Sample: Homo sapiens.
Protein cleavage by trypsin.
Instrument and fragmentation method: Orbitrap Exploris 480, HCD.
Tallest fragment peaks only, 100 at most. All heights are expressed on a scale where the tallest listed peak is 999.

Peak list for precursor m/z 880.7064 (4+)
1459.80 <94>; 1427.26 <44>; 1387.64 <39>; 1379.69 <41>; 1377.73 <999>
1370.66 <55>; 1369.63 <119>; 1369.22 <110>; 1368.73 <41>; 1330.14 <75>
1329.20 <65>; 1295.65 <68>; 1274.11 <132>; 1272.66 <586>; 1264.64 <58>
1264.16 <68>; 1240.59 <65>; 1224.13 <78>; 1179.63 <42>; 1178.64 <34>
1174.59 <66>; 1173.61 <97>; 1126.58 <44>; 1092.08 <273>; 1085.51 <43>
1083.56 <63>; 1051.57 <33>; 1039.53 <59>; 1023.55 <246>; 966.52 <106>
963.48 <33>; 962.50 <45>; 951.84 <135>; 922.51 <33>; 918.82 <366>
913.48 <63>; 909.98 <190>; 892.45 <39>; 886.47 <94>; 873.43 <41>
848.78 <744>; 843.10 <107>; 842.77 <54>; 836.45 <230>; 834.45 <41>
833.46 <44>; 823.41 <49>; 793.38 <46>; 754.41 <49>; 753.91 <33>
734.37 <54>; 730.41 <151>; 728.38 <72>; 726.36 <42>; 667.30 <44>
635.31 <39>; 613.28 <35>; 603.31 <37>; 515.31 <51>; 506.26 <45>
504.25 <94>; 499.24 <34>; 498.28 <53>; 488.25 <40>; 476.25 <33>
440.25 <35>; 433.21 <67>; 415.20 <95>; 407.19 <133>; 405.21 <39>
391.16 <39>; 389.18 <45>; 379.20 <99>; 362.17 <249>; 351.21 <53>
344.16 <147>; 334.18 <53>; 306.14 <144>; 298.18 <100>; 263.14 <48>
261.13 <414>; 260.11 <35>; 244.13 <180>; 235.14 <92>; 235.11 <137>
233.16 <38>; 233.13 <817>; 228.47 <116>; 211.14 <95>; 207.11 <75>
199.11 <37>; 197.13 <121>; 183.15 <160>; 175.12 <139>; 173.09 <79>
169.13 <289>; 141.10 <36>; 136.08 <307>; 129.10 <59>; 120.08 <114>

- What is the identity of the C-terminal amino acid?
  R, arginine.

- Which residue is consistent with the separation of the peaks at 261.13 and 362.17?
  The step is 101.04; threonine (T) has residue mass 101.05 and matches it.

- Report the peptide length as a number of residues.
  It has 31 residues.

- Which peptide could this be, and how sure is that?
  * M[Oxidation]ITAAYVPLPTYHNLFPDSMTATQLLVPSRR	very strong

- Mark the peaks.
  * 120.08 = imm F
* 136.08 = imm Y
* 173.09 = internal-TA
* 175.12 = y1
* 183.15 = internal-PL-CO
* 197.13 = b2-CH4SO
* 199.11 = internal-PT
* 207.11 = internal-AY-CO
* 211.14 = internal-PL
* 233.13 = a2
* 235.11 = internal-AY
* 235.14 = internal-YV-CO
* 244.13 = internal-TAA
* 261.13 = b2
* 263.14 = internal-YV
* 298.18 = b3-CH4SO
* 306.14 = internal-AAY
* 334.18 = a3
* 344.16 = b3-H2O
* 362.17 = b3
* 391.16 = internal-SMTA
* 405.21 = internal-AAYV
* 407.19 = internal-TAAY
* 415.20 = b4-H2O
* 433.21 = b4
* 440.25 = b5-CH4SO
* 476.25 = a5
* 498.28 = y4-NH3
* 504.25 = b5
* 515.31 = y4
* 603.31 = b6-CH4SO
* 613.28 = internal-PTYHN
* 726.36 = internal-PTYHNL
* 728.38 = y19+++
* 730.41 = y13++
* 836.45 = y15++
* 848.78 = y22+++
* 886.47 = y23+++
* 909.98 = y16++
* 918.82 = y24+++
* 951.84 = y25+++
* 966.52 = y17++
* 1023.55 = y18++
* 1083.56 = y19-NH3++
* 1092.08 = y19++
* 1173.61 = y20++
* 1224.13 = y21++
* 1264.16 = y22-NH3++
* 1272.66 = y22++
* 1329.20 = y23++
* 1368.73 = y24-H2O++
* 1369.22 = y24-NH3++
* 1377.73 = y24++
* 1427.26 = y25++
* 1459.80 = y13